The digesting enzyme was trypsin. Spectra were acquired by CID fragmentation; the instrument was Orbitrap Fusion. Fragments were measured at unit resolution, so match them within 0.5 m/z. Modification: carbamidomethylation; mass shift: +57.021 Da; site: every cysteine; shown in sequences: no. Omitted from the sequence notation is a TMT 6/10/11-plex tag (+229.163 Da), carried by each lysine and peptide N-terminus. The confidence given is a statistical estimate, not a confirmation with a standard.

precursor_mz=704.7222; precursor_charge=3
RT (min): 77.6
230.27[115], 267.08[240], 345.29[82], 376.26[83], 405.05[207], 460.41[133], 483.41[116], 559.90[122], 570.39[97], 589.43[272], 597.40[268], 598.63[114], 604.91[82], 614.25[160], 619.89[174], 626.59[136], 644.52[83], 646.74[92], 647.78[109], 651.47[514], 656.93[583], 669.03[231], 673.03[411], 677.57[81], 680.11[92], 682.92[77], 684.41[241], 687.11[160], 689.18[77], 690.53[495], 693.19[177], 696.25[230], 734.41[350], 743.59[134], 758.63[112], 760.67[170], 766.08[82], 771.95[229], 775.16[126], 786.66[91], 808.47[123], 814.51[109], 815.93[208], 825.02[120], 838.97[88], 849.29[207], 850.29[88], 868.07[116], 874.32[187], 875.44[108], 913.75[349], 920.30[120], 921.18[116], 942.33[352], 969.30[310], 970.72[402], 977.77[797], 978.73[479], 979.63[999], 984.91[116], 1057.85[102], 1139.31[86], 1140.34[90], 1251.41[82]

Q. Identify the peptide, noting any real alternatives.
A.
1. GPVNYNVTTEFEKR (0.99)

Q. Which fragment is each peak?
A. 808.47: y4, 405.05: y4 2+, 570.39: y7 2+ +TTE, 619.89: y8 2+ +V, 758.63: y10 2+ +YN, 913.75: y13 2+ +PVN, 483.41: b3 +GPV, 597.40: b4 +N, 874.32: b6 +YN, 969.30: b13 2+, 875.44: b6 isotope

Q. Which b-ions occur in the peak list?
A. b3, b4, b6 and b13.

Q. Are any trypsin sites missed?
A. 1, namely after K13.